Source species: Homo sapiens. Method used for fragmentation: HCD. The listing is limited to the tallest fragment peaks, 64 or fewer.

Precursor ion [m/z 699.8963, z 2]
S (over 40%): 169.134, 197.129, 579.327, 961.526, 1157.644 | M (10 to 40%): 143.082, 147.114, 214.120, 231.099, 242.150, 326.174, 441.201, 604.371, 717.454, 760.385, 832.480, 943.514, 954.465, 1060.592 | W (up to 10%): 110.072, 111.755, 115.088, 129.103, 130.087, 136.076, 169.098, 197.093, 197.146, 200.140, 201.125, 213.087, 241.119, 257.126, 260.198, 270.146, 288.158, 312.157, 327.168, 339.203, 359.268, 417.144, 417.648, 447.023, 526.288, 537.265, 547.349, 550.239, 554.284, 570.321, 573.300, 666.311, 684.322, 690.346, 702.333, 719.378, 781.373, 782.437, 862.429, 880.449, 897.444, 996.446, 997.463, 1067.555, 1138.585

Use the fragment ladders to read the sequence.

Precursor at m/z 699.8963 and 2+, hence neutral mass 1397.778 Da.

y ladder as read from the C-terminus, with water plus a proton (19.018) as the base:
y1 147.114: +128.096 = K
y2 260.198: +113.084 = L/I
y3 359.268: +99.070 = V
y5 547.349: +188.081 = a gap that fits G + M, or S + T (order open)
y6 604.371: +57.022 = G
y7 717.454: +113.083 = L/I
y8 832.480: +115.026 = D
y9 961.526: +129.046 = a gap consistent with E
y10 1060.592: +99.066 = V
y11 1157.644: +97.052 = P
Step from the last y ion to MH+: 241.14 = a gap that fits L/I + Q (order open)

Reading from the N-terminal end, the b series starts at a proton (1.007):
b2 143.082: +142.075 = a gap consistent with A + A
b3 242.150: +99.068 = V
b4 339.203: +97.053 = P

The steps fix {142.075}VPV{129.046}DLG{188.081}VLK, where a mass stands for residues that they leave open. Leu and Ile weigh the same, so both are written L.

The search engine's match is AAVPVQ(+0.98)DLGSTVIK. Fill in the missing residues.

AA weighs 142.074, for the gap of 142.075.
Q(+0.98) weighs 129.043, for the gap of 129.046.
ST weighs 188.080, for the gap of 188.081.
Its calculated mass is 1397.777 Da, and the precursor gives 1397.778.

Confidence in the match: 99%
Annotation: y1 = 147.114, y2 = 260.198, y3 = 359.268, y5 = 547.349, y6 = 604.371, y7 = 717.454, y8 = 832.480, y9 = 961.526, y10 = 1060.592, y11 = 1157.644, y11^2+ = 579.327, b2 = 143.082, b3 = 242.150, b4 = 339.203, y1-H2O = 129.103, y1-NH3 = 130.087, y9-H2O = 943.514, y11-H2O^2+ = 570.321, a2 = 115.088, internal VP-CO = 169.134, internal VP = 197.129, internal TV = 201.125, internal STV-H2O = 270.146, internal STV = 288.158, internal PVQ(+0.98) = 326.174, internal PVQ(+0.98)D = 441.201, internal PVQ(+0.98)DL = 554.284